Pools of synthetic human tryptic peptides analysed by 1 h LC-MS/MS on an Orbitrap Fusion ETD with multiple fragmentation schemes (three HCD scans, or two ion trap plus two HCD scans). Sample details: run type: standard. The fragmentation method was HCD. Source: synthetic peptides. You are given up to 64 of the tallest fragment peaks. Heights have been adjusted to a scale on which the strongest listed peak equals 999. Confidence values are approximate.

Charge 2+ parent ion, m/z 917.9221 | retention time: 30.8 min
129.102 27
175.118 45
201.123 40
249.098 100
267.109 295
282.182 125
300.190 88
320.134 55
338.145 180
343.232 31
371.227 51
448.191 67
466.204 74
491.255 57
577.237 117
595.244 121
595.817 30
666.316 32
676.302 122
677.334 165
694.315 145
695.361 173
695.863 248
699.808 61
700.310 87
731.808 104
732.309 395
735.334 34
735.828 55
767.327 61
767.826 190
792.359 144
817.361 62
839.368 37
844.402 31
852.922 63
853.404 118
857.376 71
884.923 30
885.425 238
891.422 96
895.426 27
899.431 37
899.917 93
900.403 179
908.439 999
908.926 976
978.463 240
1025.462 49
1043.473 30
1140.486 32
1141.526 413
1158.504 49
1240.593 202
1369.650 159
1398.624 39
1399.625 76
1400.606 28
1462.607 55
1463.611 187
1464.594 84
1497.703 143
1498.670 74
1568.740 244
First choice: EHAQEVYSVDWSQTR (99%)
Cleavages seen: 12 of 14
Ions assigned: 175.118 [y1] | 249.098 [b2-H2O] | 267.109 [b2] | 320.134 [b3-H2O] | 338.145 [b3] | 448.191 [b4-H2O] | 466.204 [b4] | 491.255 [y4] | 577.237 [b5-H2O] | 595.244 [b5] | 666.316 [a6] | 676.302 [b6-H2O] | 677.334 [y5] | 694.315 [b6] | 792.359 [y6] | 839.368 [b7-H2O] | 844.402 [y14-H2O++] | 853.404 [y14++] | 857.376 [b7] | 891.422 [y7] | 978.463 [y8] | 1025.462 [b9-H2O] | 1043.473 [b9] | 1140.486 [b10-H2O] | 1141.526 [y9] | 1158.504 [b10] | 1240.593 [y10] | 1497.703 [y12] | 1568.740 [y13]